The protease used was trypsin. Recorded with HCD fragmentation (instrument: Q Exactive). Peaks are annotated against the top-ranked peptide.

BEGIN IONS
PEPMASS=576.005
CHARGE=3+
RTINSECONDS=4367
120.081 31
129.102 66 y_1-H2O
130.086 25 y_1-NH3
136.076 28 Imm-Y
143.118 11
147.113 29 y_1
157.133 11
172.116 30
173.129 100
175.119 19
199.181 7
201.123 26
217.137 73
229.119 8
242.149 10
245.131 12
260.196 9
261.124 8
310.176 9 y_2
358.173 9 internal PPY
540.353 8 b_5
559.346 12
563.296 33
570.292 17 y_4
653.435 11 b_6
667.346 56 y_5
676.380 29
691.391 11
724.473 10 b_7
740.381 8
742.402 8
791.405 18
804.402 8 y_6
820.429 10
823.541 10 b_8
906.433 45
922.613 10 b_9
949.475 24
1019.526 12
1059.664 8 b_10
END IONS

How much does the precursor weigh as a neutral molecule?
The neutral mass is 1724.993 Da, from (m/z − 1.00728) × 3.

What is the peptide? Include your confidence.
KGLIQIAVVHPPYYK (confident)